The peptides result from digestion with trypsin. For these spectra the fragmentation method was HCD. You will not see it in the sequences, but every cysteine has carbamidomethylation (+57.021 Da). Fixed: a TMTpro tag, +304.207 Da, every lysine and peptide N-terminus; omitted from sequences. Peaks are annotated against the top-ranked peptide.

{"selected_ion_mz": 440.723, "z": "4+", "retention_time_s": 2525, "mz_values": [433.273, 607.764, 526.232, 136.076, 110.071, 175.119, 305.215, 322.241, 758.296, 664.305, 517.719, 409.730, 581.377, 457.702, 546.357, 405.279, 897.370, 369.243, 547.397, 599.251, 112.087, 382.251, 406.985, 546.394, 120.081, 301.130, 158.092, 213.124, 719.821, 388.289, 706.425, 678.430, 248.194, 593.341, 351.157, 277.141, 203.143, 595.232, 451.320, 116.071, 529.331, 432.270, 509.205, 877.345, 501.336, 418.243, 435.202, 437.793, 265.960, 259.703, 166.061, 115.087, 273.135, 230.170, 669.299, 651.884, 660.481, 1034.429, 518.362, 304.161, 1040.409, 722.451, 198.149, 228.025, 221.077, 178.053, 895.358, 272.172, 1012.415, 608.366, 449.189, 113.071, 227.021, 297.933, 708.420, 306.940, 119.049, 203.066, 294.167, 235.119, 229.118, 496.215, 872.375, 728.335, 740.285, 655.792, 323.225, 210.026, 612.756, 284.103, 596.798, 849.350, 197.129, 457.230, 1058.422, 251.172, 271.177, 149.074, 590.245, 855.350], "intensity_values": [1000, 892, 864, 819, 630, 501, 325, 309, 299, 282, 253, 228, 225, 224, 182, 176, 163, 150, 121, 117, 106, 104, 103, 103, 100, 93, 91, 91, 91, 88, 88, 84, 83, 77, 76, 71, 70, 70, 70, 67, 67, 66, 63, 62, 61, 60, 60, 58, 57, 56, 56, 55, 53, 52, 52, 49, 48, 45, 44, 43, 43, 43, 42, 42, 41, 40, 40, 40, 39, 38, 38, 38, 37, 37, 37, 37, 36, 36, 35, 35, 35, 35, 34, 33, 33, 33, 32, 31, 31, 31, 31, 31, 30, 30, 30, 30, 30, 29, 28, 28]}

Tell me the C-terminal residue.
The residue is arginine (R).

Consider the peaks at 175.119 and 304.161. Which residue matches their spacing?
They sit 129.042 apart, and that matches glutamate (E) (residue mass 129.043).

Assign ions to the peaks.
433.27	b1
607.76	y8++
526.23	y7++
136.08	Imm-Y
110.07	Imm-H
175.12	y1
305.22	whole tag
758.30	y5
664.31	y9++
517.72	y7-NH3++
457.70	y6++
546.36	b2
405.28	a1
897.37	y6-NH3
599.25	y8-NH3++
112.09	Imm-R-NH3
301.13	int(YH)
158.09	y1-NH3
351.16	y7+++
595.23	y4
529.33	b2-NH3
435.20	y3
273.14	int(YH-CO)
1034.43	y7-NH3
518.36	a2
304.16	y2
449.19	y6-NH3++
294.17	int(HR)
740.29	y5-H2O
655.79	y9-NH3++
457.23	int(YHR)

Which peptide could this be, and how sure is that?
1) QIYHRYCMER (confidence 0.99)

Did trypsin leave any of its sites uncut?
Missed cleavage count: 1; located after R5.

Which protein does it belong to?
Glycogen [starch] synthase, muscle (Gys1, Q9Z1E4, Mus musculus), residues 237 to 246 (other genes whose proteins hold it: 2).

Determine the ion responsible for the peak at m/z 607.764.
m/z 607.764 is labelled y8++, which refers to the last 8 residues (YHRYCMER), charge 2+.